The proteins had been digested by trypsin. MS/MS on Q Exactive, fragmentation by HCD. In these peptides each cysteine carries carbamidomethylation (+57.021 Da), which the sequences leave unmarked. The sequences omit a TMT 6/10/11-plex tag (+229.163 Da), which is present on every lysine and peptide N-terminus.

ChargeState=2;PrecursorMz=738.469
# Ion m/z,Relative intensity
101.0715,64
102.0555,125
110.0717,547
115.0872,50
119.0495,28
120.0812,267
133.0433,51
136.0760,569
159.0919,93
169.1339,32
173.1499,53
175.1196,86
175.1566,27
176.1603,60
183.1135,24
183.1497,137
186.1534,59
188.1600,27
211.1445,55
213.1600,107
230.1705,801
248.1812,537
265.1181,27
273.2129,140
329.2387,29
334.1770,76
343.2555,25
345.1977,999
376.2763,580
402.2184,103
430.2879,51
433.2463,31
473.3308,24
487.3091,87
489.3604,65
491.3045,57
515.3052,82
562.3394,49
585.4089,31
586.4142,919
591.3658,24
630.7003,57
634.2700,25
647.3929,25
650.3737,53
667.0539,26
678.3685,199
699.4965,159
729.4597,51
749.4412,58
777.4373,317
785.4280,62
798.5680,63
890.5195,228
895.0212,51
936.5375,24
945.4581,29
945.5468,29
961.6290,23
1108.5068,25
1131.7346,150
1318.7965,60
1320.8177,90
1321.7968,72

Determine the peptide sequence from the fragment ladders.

Neutral mass 1474.923 Da (precursor m/z 738.469, 2+).

Series: y; read from: C-terminus; start: water plus a proton (19.018):
y1 376.2763: +357.2585 = K(+229.16)
y2 489.3604: +113.0841 = L/I
y3 586.4142: +97.0538 = P
y4 699.4965: +113.0823 = L/I
y5 798.5680: +99.0715 = V
y6 961.6290: +163.0610 = Y
y8 1131.7346: +170.1056 = a gap that may be A + V, or G + L/I (this step gives no order)
Delta mass, final y ion to intact peptide (MH+): 344.20 = tentatively D, after taking off the terminal +229.16

b series (read from the N-terminus; start 1.007, a proton):
b1 345.1977: +344.1904 = tentatively D, after taking off the terminal +229.16
b2 402.2184: +57.0207 = G
b3 515.3052: +113.0868 = L/I
b4 678.3685: +163.0633 = Y
b5 777.4373: +99.0688 = V
b6 890.5195: +113.0822 = L/I
Difference between MH+ less water and the last b ion: 567.40 = a stretch that the mass alone does not identify

These steps get as far as (344.1904 Da)GLYVLPLK, leaving the gaps open. Any L could be I.

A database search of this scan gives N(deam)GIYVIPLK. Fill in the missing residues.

344.1904: (tmt)-N(deam), 344.190 by calculation
Peptide mass: 1474.916 Da (calculated).

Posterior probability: 99%
Assignments: imm. Y at 136.0760, IP-CO internal at 183.1497, IP internal at 211.1445, VI internal at 213.1600, tag ion at 230.1705, GIY internal at 334.1770, b1 at 345.1977, y1 at 376.2763, b2 at 402.2184, GIYV internal at 433.2463, a3 at 487.3091, y2 at 489.3604, b3 at 515.3052, y3 at 586.4142, a4 at 650.3737, b4 at 678.3685, y4 at 699.4965, p-H2O^2 at 729.4597, a5 at 749.4412, b5 at 777.4373, y5 at 798.5680, b6 at 890.5195, y6 at 961.6290, y8 at 1131.7346